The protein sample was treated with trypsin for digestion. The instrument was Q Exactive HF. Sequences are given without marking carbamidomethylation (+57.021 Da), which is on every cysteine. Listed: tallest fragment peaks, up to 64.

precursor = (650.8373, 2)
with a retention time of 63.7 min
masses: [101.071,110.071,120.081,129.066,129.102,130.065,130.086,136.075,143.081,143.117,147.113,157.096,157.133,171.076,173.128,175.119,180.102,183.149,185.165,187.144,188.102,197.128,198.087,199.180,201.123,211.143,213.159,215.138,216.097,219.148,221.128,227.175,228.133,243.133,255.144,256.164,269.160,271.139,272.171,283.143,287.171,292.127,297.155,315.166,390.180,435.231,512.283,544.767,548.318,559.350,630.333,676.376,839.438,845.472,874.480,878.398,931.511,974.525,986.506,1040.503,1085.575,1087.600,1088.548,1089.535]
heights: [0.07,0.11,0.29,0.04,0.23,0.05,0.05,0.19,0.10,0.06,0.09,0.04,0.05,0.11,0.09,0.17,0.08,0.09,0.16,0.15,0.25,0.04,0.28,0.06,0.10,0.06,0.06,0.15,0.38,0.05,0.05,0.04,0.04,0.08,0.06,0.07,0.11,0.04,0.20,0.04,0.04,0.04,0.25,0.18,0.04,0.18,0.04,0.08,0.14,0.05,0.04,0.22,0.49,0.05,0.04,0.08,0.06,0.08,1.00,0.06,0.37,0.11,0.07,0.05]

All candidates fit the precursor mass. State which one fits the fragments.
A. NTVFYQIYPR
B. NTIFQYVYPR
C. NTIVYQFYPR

The peptide is NTVFYQIYPR (A). Matches among the b and y ions: 10 for A, 5 for B and 5 for C.

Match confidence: very strong, 99%
Ion assignments: 175.12 [y1]; 272.17 [y2]; 435.23 [y3]; 548.32 [y4]; 676.38 [y5]; 839.44 [y6]; 986.51 [y7]; 1085.58 [y8]; 216.10 [b2]; 315.17 [b3]; 255.14 [y2-NH3]; 198.09 [b2-H2O]; 297.16 [b3-H2O]; 188.10 [a2]; 287.17 [a3]; 173.13 [TV-CO internal]; 201.12 [TV internal]; 292.13 [YQ internal]; 101.07 [immonium Q]; 120.08 [immonium F]; 136.08 [immonium Y]